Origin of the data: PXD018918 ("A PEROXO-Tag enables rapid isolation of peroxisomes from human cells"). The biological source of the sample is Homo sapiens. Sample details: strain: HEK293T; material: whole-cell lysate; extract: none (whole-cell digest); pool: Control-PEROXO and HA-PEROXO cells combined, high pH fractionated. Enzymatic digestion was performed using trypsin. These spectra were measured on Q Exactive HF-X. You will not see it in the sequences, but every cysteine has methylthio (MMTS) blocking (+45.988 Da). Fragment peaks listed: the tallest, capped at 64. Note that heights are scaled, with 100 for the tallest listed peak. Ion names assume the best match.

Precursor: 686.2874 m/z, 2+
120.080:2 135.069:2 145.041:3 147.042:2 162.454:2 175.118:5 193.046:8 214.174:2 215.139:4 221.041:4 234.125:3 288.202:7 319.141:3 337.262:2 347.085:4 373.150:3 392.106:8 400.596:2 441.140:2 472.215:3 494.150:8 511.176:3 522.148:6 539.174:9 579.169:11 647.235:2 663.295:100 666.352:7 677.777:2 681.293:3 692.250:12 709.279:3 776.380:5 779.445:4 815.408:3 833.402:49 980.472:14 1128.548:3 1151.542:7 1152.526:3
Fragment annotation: 175.118 y1 +R, 288.202 y2 +L, 663.295 y5 +PCE, 776.380 y6 +I, 833.402 y7 +G, 980.472 y8 +F, 1151.542 y10 +GN, 221.041 b2 +AC, 392.106 b4 +GN, 539.174 b5 +F, 709.279 b7 +GI, 522.148 b5-NH3, 579.169 b6-NH3, 692.250 b7-NH3, 193.046 a2, 511.176 a5, 677.777 parent-NH3^2, 319.141 internal GNF, 120.080 imm. F
Assignment: ACGNFGIPCELR - firm, 99%
Modified residues: only the fixed ones
Monoisotopic mass: 1370.5604 Da
Precursor mass error: -0.1 ppm
Intensity explained: 80%
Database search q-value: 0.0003
Protein match: Bifunctional phosphoribosylaminoimidazole carboxylase/phosphoribosylaminoimidazole succinocarboxamide synthetase (PAICS, P22234)
Measured neutral mass: 1370.560 Da
Order not fixed by the main ion series: A1-C2, G3-N4, P8-E10